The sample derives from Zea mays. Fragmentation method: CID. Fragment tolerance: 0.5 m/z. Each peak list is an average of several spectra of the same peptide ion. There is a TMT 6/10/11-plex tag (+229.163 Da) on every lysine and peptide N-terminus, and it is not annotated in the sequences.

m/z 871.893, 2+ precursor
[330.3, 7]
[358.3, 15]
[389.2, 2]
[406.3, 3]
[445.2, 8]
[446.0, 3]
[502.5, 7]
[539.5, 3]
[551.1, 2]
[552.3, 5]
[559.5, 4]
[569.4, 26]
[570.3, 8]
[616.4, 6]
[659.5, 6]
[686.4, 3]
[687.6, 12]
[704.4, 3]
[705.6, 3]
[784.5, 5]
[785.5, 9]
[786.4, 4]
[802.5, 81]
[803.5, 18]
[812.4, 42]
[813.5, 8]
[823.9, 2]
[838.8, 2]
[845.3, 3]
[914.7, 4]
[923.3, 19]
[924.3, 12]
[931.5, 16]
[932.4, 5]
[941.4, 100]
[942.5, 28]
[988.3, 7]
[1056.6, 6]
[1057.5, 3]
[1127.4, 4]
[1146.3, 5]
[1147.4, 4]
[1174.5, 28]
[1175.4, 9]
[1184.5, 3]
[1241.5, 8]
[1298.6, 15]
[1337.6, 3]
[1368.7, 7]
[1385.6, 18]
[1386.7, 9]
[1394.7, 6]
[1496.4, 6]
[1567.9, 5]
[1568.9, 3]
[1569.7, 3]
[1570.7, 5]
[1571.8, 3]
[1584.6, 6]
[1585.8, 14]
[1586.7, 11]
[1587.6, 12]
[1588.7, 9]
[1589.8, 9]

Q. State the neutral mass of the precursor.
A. In daltons, 1741.771, from (m/z − 1.00728) × 2.

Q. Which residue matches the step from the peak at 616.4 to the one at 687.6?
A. A gap of 71.2 fits alanine (A), residue mass 71.0.

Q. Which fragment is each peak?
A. y4+ = 406.3, y5+ +Y = 569.4, y8+ +GGE = 812.4, y9+ +E = 941.4, y10+ +D = 1056.6, y11+ +A = 1127.4, y12+ +G = 1184.5, y13+ +G = 1241.5, y14+ +G = 1298.6, y15+ +S = 1385.6, b1+ +Q = 358.3, b2+ +S = 445.2, b5+ +GGG = 616.4, b6+ +A = 687.6, b7+ +D = 802.5, b8+ +E = 931.5, b11+ +GGE = 1174.5, b12+ +Y = 1337.6, b13+ +G = 1394.7, y4-NH3+ = 389.2, y5-NH3+ = 552.3, y9-H2O+ = 923.3, y15-NH3+ = 1368.7, b7-H2O+ = 784.5, b7-NH3+ = 785.5, a1+ = 330.3, a6+ = 659.5, y5+ iso1 = 570.3, b7-NH3+ iso1 = 786.4, b7+ iso1 = 803.5, y8+ iso1 = 813.5, y9-H2O+ iso1 = 924.3, b8+ iso1 = 932.4, y9+ iso1 = 942.5, y10+ iso1 = 1057.5, b11+ iso1 = 1175.4, y15+ iso1 = 1386.7

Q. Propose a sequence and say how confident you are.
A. QSGGGADEGGEYGSSR - near certain